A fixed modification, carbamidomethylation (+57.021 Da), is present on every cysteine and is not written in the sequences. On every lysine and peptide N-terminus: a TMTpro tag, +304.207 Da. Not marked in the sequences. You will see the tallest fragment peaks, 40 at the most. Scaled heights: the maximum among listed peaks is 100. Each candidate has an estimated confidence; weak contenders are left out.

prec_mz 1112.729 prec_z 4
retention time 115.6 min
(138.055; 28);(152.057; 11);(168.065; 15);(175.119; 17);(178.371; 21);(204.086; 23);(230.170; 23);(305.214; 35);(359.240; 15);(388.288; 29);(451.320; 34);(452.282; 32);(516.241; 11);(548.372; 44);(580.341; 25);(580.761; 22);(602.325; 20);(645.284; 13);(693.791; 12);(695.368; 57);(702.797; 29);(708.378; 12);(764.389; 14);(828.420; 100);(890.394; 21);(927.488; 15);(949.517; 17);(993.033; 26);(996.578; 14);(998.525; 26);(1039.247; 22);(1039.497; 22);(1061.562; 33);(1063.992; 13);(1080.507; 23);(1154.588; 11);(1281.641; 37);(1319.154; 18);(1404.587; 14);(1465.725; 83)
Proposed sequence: FQDS(+79.97)S(+79.97)S(+79.97)EEEDIAEEADHSKPSPGEAVPENEAIR (confidence 95%)
Elemental formula: C165[13C]14H280N43[15N]4O78P3
Monoisotopic mass: 4446.8952 Da
Intensity explained: 56%
Bond coverage: 16 of 32
Protein: Nucleolar protein 8 (Nol8, Q3UHX0)
Residues: 1060-1092
Measured neutral mass: 4446.887 Da
Peak annotations: 175.12 y1; 305.21 cleaved tag; 359.24 y3; 452.28 b1; 580.34 b2; 602.33 y5; 695.37 b3; 764.39 b4-H3PO4; 828.42 y7; 927.49 y8; 949.52 y15++; 993.03 y16++; 998.53 y9; 1061.56 y17++; 1154.59 y19++; 1281.64 y12; 1319.15 y22++; 1465.73 y14

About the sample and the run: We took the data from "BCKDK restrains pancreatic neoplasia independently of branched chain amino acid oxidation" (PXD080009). This one is from Mus musculus. Sample details: material: pancreas tissue; extract: phosphopeptide enrichment (Fe-NTA). Protease used: trypsin. Peptides were fragmented with HCD and the spectra were recorded on Orbitrap Fusion Lumos.